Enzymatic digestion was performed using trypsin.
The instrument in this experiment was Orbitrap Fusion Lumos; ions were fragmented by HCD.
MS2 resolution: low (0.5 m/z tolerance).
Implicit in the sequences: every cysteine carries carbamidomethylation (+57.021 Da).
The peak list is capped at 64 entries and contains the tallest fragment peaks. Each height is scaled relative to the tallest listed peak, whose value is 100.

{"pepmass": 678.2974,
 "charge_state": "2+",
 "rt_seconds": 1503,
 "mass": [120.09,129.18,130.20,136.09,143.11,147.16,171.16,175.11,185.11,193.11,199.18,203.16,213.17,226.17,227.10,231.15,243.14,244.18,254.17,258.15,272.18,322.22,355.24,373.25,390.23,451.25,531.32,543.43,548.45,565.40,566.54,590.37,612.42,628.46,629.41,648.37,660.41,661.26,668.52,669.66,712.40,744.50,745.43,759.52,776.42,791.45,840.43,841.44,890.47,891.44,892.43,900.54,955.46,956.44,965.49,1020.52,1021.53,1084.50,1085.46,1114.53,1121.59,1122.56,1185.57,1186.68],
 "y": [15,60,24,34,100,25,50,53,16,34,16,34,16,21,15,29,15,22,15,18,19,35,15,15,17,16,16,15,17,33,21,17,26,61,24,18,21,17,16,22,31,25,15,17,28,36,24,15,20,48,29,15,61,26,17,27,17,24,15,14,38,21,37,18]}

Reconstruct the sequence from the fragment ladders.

Precursor neutral mass is 1354.580 Da (m/z 678.2974, charge state 2+).

y series read C-terminus first; origin at water plus a proton (19.018):
y1 175.11: +156.09 = R
y2 322.22: +147.11 = F
y3 451.25: +129.03 = E
y4 565.40: +114.15 = N
y5 712.40: +147.00 = tentatively F, or M(+15.99)
y6 840.43: +128.03 = K/Q
y7 955.46: +115.03 = D
y8 1084.50: +129.04 = E
y9 1185.57: +101.07 = T
Taking the last y ion from MH+ leaves 170.02 = a gap consistent with A + V, or G + L/I

The b ions, taken from the N-terminus, build up from a proton (1.007):
b2 171.16: +170.15 = a gap consistent with A + V, or G + L/I
b3 272.18: +101.02 = T
b? 791.45: +519.27 = a gap that this step does not resolve

From these steps alone: <gap 170.15>TED(K/Q)<gap 147.00>NEFR.

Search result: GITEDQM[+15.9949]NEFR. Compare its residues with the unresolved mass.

GI weighs 170.106, for the gap of 170.15.
M[+15.9949] weighs 147.035, for the gap of 147.00.
Its calculated mass is 1354.582 Da, and the precursor gives 1354.580.

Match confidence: secure, 99%
Peak identities: F immonium 120.09 | a2 143.11 | b2 171.16 | y1 175.11 | a3 244.18 | b3-H2O 254.17 | b3 272.18 | y2 322.22 | a4 373.25 | y3 451.25 | y4 565.40 | y5 712.40 | b7 791.45 | y6 840.43 | y6 iso1 841.44 | y7 955.46 | y7 iso1 956.44 | y8 1084.50 | y8 iso1 1085.46 | y9 1185.57 | y9 iso1 1186.68